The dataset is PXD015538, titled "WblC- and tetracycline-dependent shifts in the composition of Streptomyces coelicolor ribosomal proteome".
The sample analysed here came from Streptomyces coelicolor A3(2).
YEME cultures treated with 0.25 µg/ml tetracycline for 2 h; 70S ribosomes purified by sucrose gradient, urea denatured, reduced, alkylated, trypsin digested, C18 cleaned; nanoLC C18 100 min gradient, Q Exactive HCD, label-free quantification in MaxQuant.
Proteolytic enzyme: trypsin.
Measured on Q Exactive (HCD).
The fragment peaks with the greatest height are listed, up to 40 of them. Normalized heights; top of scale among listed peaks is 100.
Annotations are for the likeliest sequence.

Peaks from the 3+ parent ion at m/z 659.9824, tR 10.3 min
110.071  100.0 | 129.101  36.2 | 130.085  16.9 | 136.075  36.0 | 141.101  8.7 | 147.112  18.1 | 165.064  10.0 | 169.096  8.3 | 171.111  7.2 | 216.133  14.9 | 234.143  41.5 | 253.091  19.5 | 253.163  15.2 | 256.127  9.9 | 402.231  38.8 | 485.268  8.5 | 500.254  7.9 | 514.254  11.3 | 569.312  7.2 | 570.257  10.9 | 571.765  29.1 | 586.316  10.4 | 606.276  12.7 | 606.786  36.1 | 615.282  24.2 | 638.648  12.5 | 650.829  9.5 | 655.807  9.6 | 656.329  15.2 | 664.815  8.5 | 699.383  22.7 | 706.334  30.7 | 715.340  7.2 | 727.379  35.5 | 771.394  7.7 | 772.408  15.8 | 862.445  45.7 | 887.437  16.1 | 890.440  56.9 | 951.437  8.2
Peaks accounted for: {"Imm-H": 110.071, "b8": 890.440, "a8": 862.445, "y2": 234.143, "y4": 402.231, "y1-H2O": 129.101, "Imm-Y": 136.075, "b7": 727.379, "b13-H2O++": 706.334, "b10++": 571.765, "b11++": 615.282, "a7": 699.383, "int(HD)": 253.091, "y1": 147.112, "y1-NH3": 130.085, "y9-CH4SO": 887.437, "y8-CH4SO": 772.408, "b2-NH3": 253.163, "y2-H2O": 216.133, "b11-H2O++": 606.276, "precursor-CH4SO+++": 638.648, "b9++": 514.254, "y16+++": 570.257, "y6-CH4SO": 586.316, "int(PAS)": 256.127, "b12-H2O++": 655.807, "int(PA-CO)": 141.101, "y5-CH4SO": 485.268, "b12++": 664.815, "int(PA)": 169.096, "y9": 951.437, "b13++": 715.340, "b5": 569.312}
Candidates, best first: {"LRNANSAYHDSVTM(ox)PASK": 0.99}
Modified residues: oxidation on M14 | Calculated mass: 1976.9374 Da | Error: -6.1 ppm | Intensity explained: 89% | Cleavages seen: 12 of 17 | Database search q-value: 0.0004 | Source protein: Small ribosomal subunit protein uS8 (rpsH, P49399) | Organism: Streptomyces coelicolor | Precursor neutral mass: 1976.925 Da | Order not shown by the fragments: L1-R2, N3-N5, S6-A7, P15-A16